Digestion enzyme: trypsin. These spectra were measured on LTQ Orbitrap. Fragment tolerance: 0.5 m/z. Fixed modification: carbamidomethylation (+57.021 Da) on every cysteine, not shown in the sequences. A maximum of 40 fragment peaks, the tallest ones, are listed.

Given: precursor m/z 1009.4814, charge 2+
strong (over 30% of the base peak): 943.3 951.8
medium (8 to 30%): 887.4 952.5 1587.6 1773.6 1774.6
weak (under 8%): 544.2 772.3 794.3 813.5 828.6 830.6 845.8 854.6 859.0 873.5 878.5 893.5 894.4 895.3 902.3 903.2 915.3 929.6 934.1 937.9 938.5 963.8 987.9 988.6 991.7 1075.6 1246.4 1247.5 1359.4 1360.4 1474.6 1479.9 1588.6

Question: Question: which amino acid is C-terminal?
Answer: Residue: proline (P).

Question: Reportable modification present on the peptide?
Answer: No modifications to list.

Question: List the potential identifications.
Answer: LVGGHYDFVSGNLDLWEP, near certain, 99%

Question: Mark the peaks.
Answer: 544.2 = y4, 772.3 = y6, 887.4 = b16++, 903.2 = y16++, 943.3 = y8, 951.8 = b17++, 988.6 = b9, 1075.6 = b10, 1246.4 = b12, 1247.5 = b12 isotope, 1359.4 = b13, 1360.4 = b13 isotope, 1474.6 = b14, 1587.6 = b15, 1588.6 = b15 isotope, 1773.6 = b16, 1774.6 = b16 isotope

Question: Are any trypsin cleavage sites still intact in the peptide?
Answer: The peptide contains none.

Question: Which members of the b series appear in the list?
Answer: b9, b10, b12, b13, b14, b15, b16 and b17.

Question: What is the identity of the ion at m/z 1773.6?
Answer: What appears at m/z 1773.6 is b16, namely the first 16 residues (LVGGHYDFVSGNLDLW), charge 1+.

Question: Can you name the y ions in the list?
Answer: y4, y6, y8 and y16.